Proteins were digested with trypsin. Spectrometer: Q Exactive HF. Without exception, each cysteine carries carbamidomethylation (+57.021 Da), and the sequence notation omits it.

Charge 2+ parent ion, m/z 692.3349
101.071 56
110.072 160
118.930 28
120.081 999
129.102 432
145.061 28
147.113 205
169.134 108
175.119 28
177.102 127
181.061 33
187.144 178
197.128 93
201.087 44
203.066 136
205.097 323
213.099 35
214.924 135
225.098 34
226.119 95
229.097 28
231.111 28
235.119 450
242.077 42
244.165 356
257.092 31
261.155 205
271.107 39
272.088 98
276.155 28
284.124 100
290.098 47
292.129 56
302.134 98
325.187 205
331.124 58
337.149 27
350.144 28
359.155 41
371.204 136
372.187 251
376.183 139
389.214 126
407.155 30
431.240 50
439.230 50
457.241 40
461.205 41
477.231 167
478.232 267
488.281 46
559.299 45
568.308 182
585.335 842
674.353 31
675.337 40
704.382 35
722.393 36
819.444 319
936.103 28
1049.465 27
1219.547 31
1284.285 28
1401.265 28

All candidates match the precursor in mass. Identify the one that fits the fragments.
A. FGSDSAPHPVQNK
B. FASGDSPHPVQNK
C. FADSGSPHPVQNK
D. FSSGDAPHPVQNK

FGSDSAPHPVQNK, choice A. Matched b and y ions stand at 10 for A, 7 for B, 7 for C and 7 for D.

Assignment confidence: firm, 99%
Assignments: 147.113 [y1 +K]; 261.155 [y2 +N]; 389.214 [y3 +Q]; 488.281 [y4 +V]; 585.335 [y5 +P]; 722.393 [y6 +H]; 819.444 [y7 +P]; 205.097 [b2 +FG]; 292.129 [b3 +S]; 407.155 [b4 +D]; 129.102 [y1-H2O]; 371.204 [y3-H2O]; 372.187 [y3-NH3]; 568.308 [y5-NH3]; 1219.547 [b12-H2O]; 177.102 [a2]; 145.061 [internal GS]; 169.134 [internal PV-CO]; 197.128 [internal PV]; 203.066 [internal SD]; 235.119 [internal PH]; 272.088 [internal SDS-H2O]; 290.098 [internal SDS]; 325.187 [internal PVQ]; 431.240 [internal PHPV]; 439.230 [internal PVQN]; 559.299 [internal PHPVQ]; 101.071 [immonium Q]; 110.072 [immonium H]; 120.081 [immonium F]